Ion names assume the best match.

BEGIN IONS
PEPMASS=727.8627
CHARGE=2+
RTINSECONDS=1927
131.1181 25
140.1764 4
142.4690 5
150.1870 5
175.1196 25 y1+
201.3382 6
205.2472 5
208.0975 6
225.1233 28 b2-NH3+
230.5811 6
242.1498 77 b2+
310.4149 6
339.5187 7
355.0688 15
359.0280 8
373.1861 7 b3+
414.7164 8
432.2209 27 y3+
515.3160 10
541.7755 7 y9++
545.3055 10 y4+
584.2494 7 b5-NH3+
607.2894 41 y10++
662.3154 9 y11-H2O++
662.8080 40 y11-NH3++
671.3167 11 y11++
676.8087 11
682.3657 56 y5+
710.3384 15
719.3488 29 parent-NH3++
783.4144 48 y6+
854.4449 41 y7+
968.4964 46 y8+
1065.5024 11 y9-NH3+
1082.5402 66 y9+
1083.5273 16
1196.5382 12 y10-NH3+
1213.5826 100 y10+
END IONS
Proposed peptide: IQMNNATHLQER
Posterior probability: 99%
Close rivals: none
Modified residues: none
Elemental formula: C59H99N21O20S
Protein: Gamma-aminobutyric acid receptor subunit gamma-2 (GABRG2, P18507)
Position in protein: 397-408
Species: Homo sapiens
Stretches of unproven order: Q10-E11

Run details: Organism of origin: Homo sapiens. Fragmentation method: HCD.